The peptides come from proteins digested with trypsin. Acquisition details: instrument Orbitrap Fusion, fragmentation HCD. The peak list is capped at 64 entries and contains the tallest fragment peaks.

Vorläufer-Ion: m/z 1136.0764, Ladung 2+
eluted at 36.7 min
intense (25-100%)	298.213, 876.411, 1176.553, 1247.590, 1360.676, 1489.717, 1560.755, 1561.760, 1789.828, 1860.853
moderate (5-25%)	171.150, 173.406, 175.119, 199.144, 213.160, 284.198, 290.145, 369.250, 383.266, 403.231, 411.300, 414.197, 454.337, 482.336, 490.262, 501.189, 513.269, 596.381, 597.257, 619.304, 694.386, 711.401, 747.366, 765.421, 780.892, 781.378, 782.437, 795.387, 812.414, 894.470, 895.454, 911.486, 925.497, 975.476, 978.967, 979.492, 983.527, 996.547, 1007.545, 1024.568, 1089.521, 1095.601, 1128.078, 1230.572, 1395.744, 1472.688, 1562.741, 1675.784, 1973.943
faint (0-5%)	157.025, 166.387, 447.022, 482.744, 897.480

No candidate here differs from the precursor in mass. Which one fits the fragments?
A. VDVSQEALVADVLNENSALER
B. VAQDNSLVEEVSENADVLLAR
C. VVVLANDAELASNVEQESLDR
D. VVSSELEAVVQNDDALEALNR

Which one? C, VVVLANDAELASNVEQESLDR. Counting the matched b and y ions gives 2 for A, 2 for B, 29 for C and 2 for D.

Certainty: 99%
What each peak is:
171.15,a2
175.12,y1
199.14,b2
213.16,int. VL
284.20,int. VLA
290.15,y2
298.21,b3
383.27,int. VVLA
403.23,y3
411.30,b4
414.20,int. LAND
454.34,a5
482.34,b5
490.26,y4
596.38,b6
619.30,y5
694.39,b7-NH3
711.40,b7
747.37,y6
765.42,b8-NH3
782.44,b8
876.41,y7
894.47,b9-NH3
911.49,b9
975.48,y8
978.97,y18-NH3²⁺
1007.55,b10-NH3
1024.57,b10
1089.52,y9
1095.60,b11
1176.55,y10
1230.57,y11-NH3
1247.59,y11
1360.68,y12
1395.74,b14
1472.69,y13-NH3
1489.72,y13
1560.76,y14
1561.76,y14 isotope
1675.78,y15
1789.83,y16
1860.85,y17
1973.94,y18